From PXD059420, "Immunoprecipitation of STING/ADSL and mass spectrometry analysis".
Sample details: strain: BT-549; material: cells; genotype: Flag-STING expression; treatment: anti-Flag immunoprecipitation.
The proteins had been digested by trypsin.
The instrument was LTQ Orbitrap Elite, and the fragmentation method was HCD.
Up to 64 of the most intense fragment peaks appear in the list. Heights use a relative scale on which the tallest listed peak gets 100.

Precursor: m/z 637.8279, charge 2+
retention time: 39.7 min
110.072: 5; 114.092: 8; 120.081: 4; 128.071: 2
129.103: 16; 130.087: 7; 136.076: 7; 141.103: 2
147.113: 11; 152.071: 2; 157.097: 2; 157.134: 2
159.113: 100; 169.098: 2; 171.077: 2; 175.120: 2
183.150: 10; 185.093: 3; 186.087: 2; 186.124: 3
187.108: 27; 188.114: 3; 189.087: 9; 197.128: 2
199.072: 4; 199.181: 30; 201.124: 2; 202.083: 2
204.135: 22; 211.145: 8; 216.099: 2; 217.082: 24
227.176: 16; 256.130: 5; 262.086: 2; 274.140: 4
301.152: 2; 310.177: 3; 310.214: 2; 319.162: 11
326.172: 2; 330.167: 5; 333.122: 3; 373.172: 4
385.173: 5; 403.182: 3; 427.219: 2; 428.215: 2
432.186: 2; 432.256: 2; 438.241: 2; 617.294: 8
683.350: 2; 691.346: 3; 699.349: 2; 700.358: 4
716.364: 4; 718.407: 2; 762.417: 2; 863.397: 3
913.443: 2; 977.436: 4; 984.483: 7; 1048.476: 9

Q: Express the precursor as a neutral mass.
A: M = (m/z − 1.00728) × 2 = 1273.641 Da.

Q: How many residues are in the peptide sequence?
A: Length: 10 residues.

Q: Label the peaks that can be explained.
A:
* 147.113 = y1 +K
* 310.177 = y2 +Y
* 438.241 = y3 +Q
* 700.358 = y5 +VY
* 863.397 = y6 +M[Dioxidation]
* 977.436 = y7 +N
* 1048.476 = y8 +A
* 227.176 = b2 +LL
* 129.103 = y1-H2O
* 130.087 = y1-NH3
* 683.350 = y5-NH3
* 199.181 = a2
* 136.076 = imm(Y)

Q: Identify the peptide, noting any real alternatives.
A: LLANM[Dioxidation]VYQYK [probable, 90%]

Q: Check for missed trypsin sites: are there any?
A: No.

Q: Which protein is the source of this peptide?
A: Proteasome subunit beta type-5 (PSMB5, P28074), residues 141 to 150.

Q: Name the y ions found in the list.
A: y1, y2, y3, y5, y6, y7 and y8.

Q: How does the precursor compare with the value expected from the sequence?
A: We calculate m/z 637.8261, so the error is +2.8 ppm.